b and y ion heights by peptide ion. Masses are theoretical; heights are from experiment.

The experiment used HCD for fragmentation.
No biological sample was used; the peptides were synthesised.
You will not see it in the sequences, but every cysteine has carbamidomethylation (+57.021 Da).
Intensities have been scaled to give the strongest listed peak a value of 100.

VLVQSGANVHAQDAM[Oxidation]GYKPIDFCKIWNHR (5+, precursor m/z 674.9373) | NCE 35
<175.119, 45> <y(1)>
<213.160, 100> <b(2)>
<312.178, 54> <y(2)>
<312.228, 6> <b(3)>
<363.196, 3> <y(5)++>
<426.221, 16> <y(3)>
<507.259, 5> <y(7)++>
<580.793, 13> <y(8)++>
<612.300, 49> <y(4)>
<629.312, 5> <b(18)+++>
<638.306, 10> <y(9)++>
<695.857, 4> <b(14)++>
<725.384, 30> <y(5)>
<743.375, 29> <y(11)++>
<789.377, 4> <y(19)+++>
<807.422, 8> <y(12)++>
<853.479, 9> <y(6)>
<917.464, 7> <y(14)++>
<1013.510, 7> <y(7)>
<1160.578, 10> <y(8)>
<1275.605, 8> <y(9)>
<1485.742, 13> <y(11)>

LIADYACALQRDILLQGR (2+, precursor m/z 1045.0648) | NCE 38
<175.119, 24> <y(1)>
<227.175, 27> <b(2)>
<232.140, 12> <y(2)>
<298.213, 5> <b(3)>
<360.199, 13> <y(3)>
<413.239, 13> <b(4)>
<473.283, 12> <y(4)>
<576.303, 2> <b(5)>
<586.367, 10> <y(5)>
<641.883, 6> <y(11)++>
<647.340, 2> <b(6)>
<695.843, 2> <b(12)++>
<699.451, 43> <y(6)>
<721.898, 5> <y(12)++>
<757.417, 3> <y(13)++>
<814.478, 11> <y(7)>
<838.949, 100> <y(14)++>
<878.408, 2> <b(8)>
<896.462, 3> <y(15)++>
<931.981, 2> <y(16)++>
<1390.678, 16> <b(12)>
<1503.762, 3> <b(13)>

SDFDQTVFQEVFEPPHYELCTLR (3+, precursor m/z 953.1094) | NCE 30
<175.119, 7> <y(1)>
<203.066, 10> <b(2)>
<350.135, 7> <b(3)>
<465.162, 13> <b(4)>
<546.269, 18> <y(8)++>
<549.281, 4> <y(4)>
<593.220, 3> <b(5)>
<594.795, 12> <y(9)++>
<643.322, 100> <y(10)++>
<662.365, 3> <y(5)>
<694.268, 7> <b(6)>
<781.377, 6> <y(12)++>
<791.408, 10> <y(6)>
<830.911, 11> <y(13)++>
<895.433, 7> <y(14)++>
<952.429, 2> <b(16)++>
<954.471, 12> <y(7)>
<959.462, 5> <y(15)++>
<1032.996, 21> <y(16)++>
<1082.530, 10> <y(17)++>
<1091.530, 9> <y(8)>
<1133.054, 7> <y(18)++>
<1188.583, 16> <y(9)>
<1254.597, 2> <y(20)++>
<1285.636, 85> <y(10)>
<1414.678, 14> <y(11)>
<1561.747, 11> <y(12)>
<1660.815, 2> <y(13)>

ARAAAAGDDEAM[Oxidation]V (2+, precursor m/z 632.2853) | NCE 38
<118.086, 4> <y(1)>
<228.146, 8> <b(2)>
<256.651, 2> <b(6)++>
<265.122, 66> <y(2)>
<285.161, 3> <b(7)++>
<299.183, 4> <b(3)>
<336.159, 9> <y(3)>
<342.675, 6> <b(8)++>
<370.220, 13> <b(4)>
<400.188, 22> <b(9)++>
<441.257, 25> <b(5)>
<464.710, 22> <b(10)++>
<500.228, 3> <b(11)++>
<512.294, 36> <b(6)>
<569.315, 14> <b(7)>
<573.746, 1> <b(12)++>
<684.342, 49> <b(8)>
<799.369, 100> <b(9)>
<928.412, 88> <b(10)>
<999.449, 57> <b(11)>
<1146.484, 4> <b(12)>

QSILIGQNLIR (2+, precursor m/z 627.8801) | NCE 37
<175.119, 20> <y(1)>
<216.098, 18> <b(2)>
<288.203, 5> <y(2)>
<329.182, 20> <b(3)>
<401.287, 3> <y(3)>
<442.266, 4> <b(4)>
<515.330, 6> <y(4)>
<612.372, 1> <b(6)>
<643.389, 7> <y(5)>
<700.410, 100> <y(6)>
<813.494, 59> <y(7)>
<926.578, 43> <y(8)>
<1039.662, 17> <y(9)>
<1126.694, 7> <y(10)>

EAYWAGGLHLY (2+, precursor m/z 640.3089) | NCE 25
<182.081, 4> <y(1)>
<201.087, 23> <b(2)>
<295.165, 3> <y(2)>
<330.179, 1> <y(6)++>
<364.150, 27> <b(3)>
<432.224, 13> <y(3)>
<458.737, 11> <y(8)++>
<493.230, 1> <b(9)++>
<540.269, 19> <y(9)++>
<545.308, 3> <y(4)>
<549.772, 1> <b(10)++>
<550.230, 9> <b(4)>
<575.788, 1> <y(10)++>
<602.330, 10> <y(5)>
<621.267, 10> <b(5)>
<659.351, 82> <y(6)>
<678.288, 1> <b(6)>
<730.388, 100> <y(7)>
<848.394, 1> <b(8)>
<916.468, 50> <y(8)>
<985.453, 2> <b(9)>
<1079.531, 15> <y(9)>
<1098.537, 1> <b(10)>
<1150.568, 1> <y(10)>